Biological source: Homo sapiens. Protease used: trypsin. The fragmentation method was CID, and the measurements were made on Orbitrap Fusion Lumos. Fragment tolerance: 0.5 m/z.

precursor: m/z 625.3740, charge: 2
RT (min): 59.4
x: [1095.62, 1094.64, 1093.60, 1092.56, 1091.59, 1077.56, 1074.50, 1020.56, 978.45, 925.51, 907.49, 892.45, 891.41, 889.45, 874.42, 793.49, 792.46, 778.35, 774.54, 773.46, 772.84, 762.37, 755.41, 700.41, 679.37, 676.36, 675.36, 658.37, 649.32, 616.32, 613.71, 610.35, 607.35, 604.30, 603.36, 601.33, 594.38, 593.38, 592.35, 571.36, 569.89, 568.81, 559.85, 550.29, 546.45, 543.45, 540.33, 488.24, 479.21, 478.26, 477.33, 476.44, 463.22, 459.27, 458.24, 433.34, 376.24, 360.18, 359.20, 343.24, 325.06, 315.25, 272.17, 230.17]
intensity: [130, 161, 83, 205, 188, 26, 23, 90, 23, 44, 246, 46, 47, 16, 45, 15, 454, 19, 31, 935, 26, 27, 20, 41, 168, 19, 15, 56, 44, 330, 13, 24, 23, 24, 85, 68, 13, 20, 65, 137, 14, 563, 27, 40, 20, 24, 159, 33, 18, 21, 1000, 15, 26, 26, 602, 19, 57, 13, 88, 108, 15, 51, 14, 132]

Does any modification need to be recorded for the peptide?
Yes, this peptide has a TMT 6/10/11-plex tag on the N-terminus and a TMT 6/10/11-plex tag on K7.

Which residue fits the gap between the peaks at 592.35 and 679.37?
For a gap of 87.02, the match is serine (S), with residue mass 87.03.

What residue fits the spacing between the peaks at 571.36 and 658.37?
Subtraction gives 87.01, which matches the residue mass of serine (S) (87.03).

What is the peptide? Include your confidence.
(tmt)-LDLSDTK(tmt)
Posterior probability: 99%
Could also be: n/a

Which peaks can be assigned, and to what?
376.24: y1
477.33: y2
592.35: y3
679.37: y4
792.46: y5
907.49: y6
343.24: b1
458.24: b2
571.36: b3
658.37: b4
773.46: b5
874.42: b6
359.20: y1-NH3
889.45: y6-H2O
755.41: b5-H2O
315.25: a1
543.45: a3
616.32: prec-H2O++
360.18: y1-NH3 isotope
478.26: y2 isotope
593.38: y3 isotope
793.49: y5 isotope

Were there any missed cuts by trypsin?
Missed cleavages: none.

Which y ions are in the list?
y1, y2, y3, y4, y5 and y6.